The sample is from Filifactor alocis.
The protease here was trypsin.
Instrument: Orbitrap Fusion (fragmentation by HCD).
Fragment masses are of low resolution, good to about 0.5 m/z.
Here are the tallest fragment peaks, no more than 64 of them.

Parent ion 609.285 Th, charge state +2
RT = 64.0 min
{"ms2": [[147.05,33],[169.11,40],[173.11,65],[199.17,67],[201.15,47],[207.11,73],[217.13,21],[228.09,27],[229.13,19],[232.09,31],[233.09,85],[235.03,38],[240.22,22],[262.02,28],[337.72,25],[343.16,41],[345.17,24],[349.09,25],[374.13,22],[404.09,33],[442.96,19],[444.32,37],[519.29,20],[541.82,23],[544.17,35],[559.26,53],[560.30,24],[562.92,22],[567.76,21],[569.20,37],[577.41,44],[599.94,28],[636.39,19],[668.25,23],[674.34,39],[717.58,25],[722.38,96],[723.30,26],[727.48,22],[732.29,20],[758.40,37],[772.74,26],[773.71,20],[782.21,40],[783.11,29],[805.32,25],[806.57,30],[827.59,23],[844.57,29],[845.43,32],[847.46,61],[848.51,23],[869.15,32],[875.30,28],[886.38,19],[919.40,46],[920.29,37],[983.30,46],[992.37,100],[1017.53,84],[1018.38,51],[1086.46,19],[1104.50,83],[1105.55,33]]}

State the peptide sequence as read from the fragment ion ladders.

The precursor is at m/z 609.285, its charge is 2+, and its neutral mass is 1216.555 Da.

y ladder, starting at 19.018 for water plus a proton, read from the C-terminus:
y2 232.09: +213.07 = a gap that could be G + R, or N + V
y3 345.17: +113.08 = L/I
y4 444.32: +99.15 = V
y5 559.26: +114.94 = D
y6 722.38: +163.12 = Y
y8 983.30: +260.92 = a gap that could be C(+57.02) + T, or F + N, or M(+15.99) + N
Whole peptide (MH+) minus the last y ion: 234.26 = a gap that could be A + Y, or F + S, or H + P, or M(+15.99) + S

From the N-terminus, the b series, with one proton (1.007) as its origin:
b2 235.03: +234.02 = a gap that could be A + Y, or F + S, or H + P, or M(+15.99) + S
b3 349.09: +114.06 = N

b 349.09 plus y 722.38 differs from the neutral mass plus two protons by 147.10 = a mass that would fit F, or M(+15.99)

Sequence with mass gaps: (234.02 Da)N(147.10 Da)YDVL(213.07 Da). Any L could be I.

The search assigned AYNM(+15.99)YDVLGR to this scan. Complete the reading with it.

Gap 234.02 -> AY (234.100)
Gap 147.10 -> M(+15.99) (147.035)
Gap 213.07 -> GR (213.123)
The peptide's calculated mass is 1216.555 Da.

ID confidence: 0.99
Peak labels:
232.09  y2
345.17  y3
444.32  y4
559.26  y5
722.38  y6
983.30  y8
235.03  b2
349.09  b3
217.13  b2-18
207.11  a2
560.30  y5+i
723.30  y6+i